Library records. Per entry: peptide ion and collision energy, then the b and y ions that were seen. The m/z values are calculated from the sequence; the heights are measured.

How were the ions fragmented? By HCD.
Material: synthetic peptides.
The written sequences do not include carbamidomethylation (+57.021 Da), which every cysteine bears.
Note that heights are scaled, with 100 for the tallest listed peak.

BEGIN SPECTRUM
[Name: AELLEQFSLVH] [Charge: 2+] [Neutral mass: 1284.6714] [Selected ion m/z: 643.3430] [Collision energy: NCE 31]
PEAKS
156.0768(36.01) y1 | 201.0870(100.00) b2 | 255.1452(24.00) y2 | 314.1711(81.98) b3 |
365.6978(2.00) y6 2+ | 368.2292(10.00) y3 | 427.2551(9.00) b4 | 430.2191(1.00) y7 2+ |
455.2613(24.00) y4 | 486.7611(4.00) y8 2+ | 556.2977(8.00) b5 | 602.3297(26.00) y5 |
684.3563(3.00) b6 | 730.3882(21.00) y6 | 859.4308(50.00) y7 | 972.5149(31.01) y8 |
1085.5990(11.00) y9 | 1130.6093(4.00) b10
END SPECTRUM

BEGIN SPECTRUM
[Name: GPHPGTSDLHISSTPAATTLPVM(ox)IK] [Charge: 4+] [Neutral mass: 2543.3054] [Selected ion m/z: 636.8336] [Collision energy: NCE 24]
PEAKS
292.1404(3.00) b3 | 302.1804(14.00) y5 2+ | 358.7224(5.00) y6 2+ | 407.2323(2.00) y3 |
459.7701(1.00) y8 2+ | 495.5758(2.00) b15 3+ | 500.2358(3.00) b10 2+ | 506.3007(1.00) y4 |
519.2548(4.00) b16 3+ | 542.9339(12.00) b17 3+ | 547.2623(2.00) b6 | 556.7778(3.00) b11 2+ |
576.6165(5.00) b18 3+ | 603.3535(100.00) y5 | 643.8098(1.00) b13 2+ | 694.3337(16.00) b14 2+ |
716.4375(18.01) y6 | 749.3213(5.00) b8 | 778.3786(30.00) b16 2+ | 813.8972(32.01) b17 2+ |
817.4852(11.00) y7 | 862.4053(1.00) b9 | 864.4210(8.00) b18 2+ | 914.9448(11.00) b19 2+ |
918.5328(6.00) y8 | 971.4869(3.00) b20 2+ | 989.5700(1.00) y9
END SPECTRUM

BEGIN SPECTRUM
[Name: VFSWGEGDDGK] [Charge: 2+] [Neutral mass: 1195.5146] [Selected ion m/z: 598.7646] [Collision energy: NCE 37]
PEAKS
147.1128(9.00) y1 | 204.1343(38.99) y2 | 247.1441(37.99) b2 | 319.1612(36.01) y3 |
334.1761(9.00) b3 | 434.1881(10.00) y4 | 491.2096(43.99) y5 | 620.2522(15.00) y6 |
677.2737(100.00) y7 | 863.3530(26.00) y8 | 950.3850(45.00) y9 | 1097.4534(8.00) y10
END SPECTRUM

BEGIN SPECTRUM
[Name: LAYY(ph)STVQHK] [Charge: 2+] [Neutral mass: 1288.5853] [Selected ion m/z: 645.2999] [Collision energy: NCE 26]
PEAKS
147.1128(8.00) y1 | 185.1284(11.00) b2 | 284.1717(6.00) y2 | 412.2303(7.00) y3 |
471.7077(3.00) y7 2+ | 511.2987(2.00) y4 | 553.2393(100.00) y8 2+ | 588.7579(46.00) y9 2+ |
591.2214(9.00) b4 | 612.3464(4.00) y5 | 699.3784(18.01) y6 | 942.4081(18.99) y7 |
1105.4714(22.00) y8 | 1176.5085(3.00) y9
END SPECTRUM

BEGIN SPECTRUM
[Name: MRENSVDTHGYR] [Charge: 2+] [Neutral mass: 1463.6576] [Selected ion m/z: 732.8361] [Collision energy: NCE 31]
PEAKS
175.1190(21.00) y1 | 288.1489(8.00) b2 | 395.2037(11.00) y3 | 532.2626(7.00) y4 |
535.7378(7.00) b9 2+ | 564.2485(11.00) b10 2+ | 633.3104(100.00) y5 | 645.7802(10.00) b11 2+ |
667.3158(6.00) y11 2+ | 717.3348(5.00) b6 | 748.3373(8.00) y6 | 832.3618(97.02) b7 |
847.4057(6.00) y7 | 933.4095(8.00) b8 | 934.4377(10.00) y8 | 1048.4806(11.00) y9 |
1070.4684(5.00) b9 | 1177.5232(15.00) y10 | 1290.5531(8.00) b11
END SPECTRUM

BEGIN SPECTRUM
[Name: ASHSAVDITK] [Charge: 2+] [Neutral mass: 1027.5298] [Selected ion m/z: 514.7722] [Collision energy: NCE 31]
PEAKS
147.1128(21.00) y1 | 159.0764(6.00) b2 | 248.1605(37.99) y2 | 296.1353(13.00) b3 |
361.2445(23.00) y3 | 383.1674(14.00) b4 | 435.7376(100.00) y8 2+ | 479.2536(30.00) y9 2+ |
553.2729(12.00) b6 | 646.3770(30.00) y6 | 668.2998(21.00) b7 | 733.4091(68.02) y7 |
870.4680(12.00) y8
END SPECTRUM

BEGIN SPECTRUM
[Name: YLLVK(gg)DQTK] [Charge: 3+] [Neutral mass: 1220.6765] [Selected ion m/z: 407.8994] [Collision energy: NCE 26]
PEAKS
147.1128(13.00) y1 | 248.1605(15.00) y2 | 277.1547(72.02) b2 | 367.1956(16.00) y5 2+ |
376.2191(14.00) y3 | 390.2387(17.00) b3 | 416.7298(46.00) y6 2+ | 473.2718(56.98) y7 2+ |
489.3072(3.00) b4 | 491.2460(56.01) y4 | 529.8138(9.00) y8 2+ | 733.3839(100.00) y5 |
832.4523(50.98) y6 | 945.5364(5.00) y7
END SPECTRUM

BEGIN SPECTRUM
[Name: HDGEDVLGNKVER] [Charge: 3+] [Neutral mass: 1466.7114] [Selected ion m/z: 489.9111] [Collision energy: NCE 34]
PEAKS
175.1190(38.99) y1 | 253.0931(22.00) b2 | 304.1616(16.00) y2 | 323.1876(4.00) y5 2+ |
351.6983(13.00) y6 2+ | 403.2299(31.01) y3 | 408.2403(15.00) y7 2+ | 439.1572(11.00) b4 |
457.7745(10.00) y8 2+ | 531.3250(22.00) y4 | 554.1841(74.02) b5 | 608.3200(4.00) y11 2+ |
645.3679(21.00) y5 | 653.2526(71.00) b6 | 665.8335(10.00) y12 2+ | 702.3893(100.00) y6 |
766.3366(27.00) b7 | 815.4734(34.01) y7 | 823.3581(4.00) b8
END SPECTRUM

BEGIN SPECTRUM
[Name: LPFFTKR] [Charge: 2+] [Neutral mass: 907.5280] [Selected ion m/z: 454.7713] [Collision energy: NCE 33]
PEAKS
175.1190(24.00) y1 | 211.1441(10.00) b2 | 276.1686(3.00) y4 2+ | 303.2139(3.00) y2 |
349.7029(8.00) y5 2+ | 358.2125(2.00) b3 | 398.2292(93.99) y6 2+ | 404.2616(18.99) y3 |
551.3300(77.00) y4 | 698.3984(100.00) y5 | 795.4512(41.99) y6
END SPECTRUM

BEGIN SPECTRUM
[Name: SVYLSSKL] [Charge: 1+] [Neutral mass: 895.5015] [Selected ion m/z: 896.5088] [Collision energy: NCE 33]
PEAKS
187.1077(26.00) b2 | 260.1969(24.00) y2 | 347.2289(22.00) y3 | 350.1711(100.00) b3 |
434.2609(37.01) y4 | 463.2551(18.01) b4 | 547.3450(18.01) y5 | 550.2871(8.00) b5 |
710.4083(16.00) y6 | 765.4141(3.00) b7
END SPECTRUM